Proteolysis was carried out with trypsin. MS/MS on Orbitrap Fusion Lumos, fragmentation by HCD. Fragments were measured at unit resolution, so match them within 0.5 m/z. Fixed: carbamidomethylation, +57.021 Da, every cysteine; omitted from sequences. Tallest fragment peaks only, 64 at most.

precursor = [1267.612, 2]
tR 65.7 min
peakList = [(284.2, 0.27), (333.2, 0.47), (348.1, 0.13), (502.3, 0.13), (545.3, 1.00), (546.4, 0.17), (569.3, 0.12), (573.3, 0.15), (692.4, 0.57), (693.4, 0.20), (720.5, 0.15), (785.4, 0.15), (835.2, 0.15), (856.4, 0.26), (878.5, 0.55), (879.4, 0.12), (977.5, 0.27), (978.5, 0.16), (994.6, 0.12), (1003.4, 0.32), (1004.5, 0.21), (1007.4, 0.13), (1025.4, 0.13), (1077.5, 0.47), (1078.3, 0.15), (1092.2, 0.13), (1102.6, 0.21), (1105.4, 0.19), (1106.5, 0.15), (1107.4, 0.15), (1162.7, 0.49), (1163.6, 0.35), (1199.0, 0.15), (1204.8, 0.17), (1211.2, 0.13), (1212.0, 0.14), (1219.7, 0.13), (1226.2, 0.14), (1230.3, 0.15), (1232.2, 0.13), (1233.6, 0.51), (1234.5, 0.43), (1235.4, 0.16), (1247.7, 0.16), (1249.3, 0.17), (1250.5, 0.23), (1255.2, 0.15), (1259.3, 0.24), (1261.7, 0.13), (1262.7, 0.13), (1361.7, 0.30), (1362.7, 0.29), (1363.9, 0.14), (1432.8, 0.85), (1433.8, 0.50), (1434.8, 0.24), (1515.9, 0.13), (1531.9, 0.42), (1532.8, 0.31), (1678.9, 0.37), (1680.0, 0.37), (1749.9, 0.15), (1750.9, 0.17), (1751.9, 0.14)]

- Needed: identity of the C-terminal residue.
  Arginine (R).

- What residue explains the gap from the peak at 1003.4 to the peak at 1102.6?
  The spacing of 99.2 matches valine (V), whose residue mass is 99.1.

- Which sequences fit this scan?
  PADPTSSEAFVAQAGQVWFPDSAR
Confidence: 90%

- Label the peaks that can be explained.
  m/z 284.2: b3
m/z 333.2: y3
m/z 545.3: y5
m/z 546.4: y5 13C
m/z 569.3: b6
m/z 692.4: y6
m/z 693.4: y6 13C
m/z 785.4: b8
m/z 856.4: b9
m/z 878.5: y7
m/z 879.4: y7 13C
m/z 977.5: y8
m/z 978.5: y8 13C
m/z 1003.4: b10
m/z 1004.5: b10 13C
m/z 1077.5: y20^2
m/z 1102.6: b11
m/z 1162.7: y10
m/z 1163.6: y10 13C
m/z 1233.6: y11
m/z 1234.5: y11 13C
m/z 1361.7: y12
m/z 1362.7: y12 13C
m/z 1432.8: y13
m/z 1433.8: y13 13C
m/z 1531.9: y14
m/z 1532.8: y14 13C
m/z 1678.9: y15
m/z 1680.0: y15 13C
m/z 1749.9: y16
m/z 1750.9: y16 13C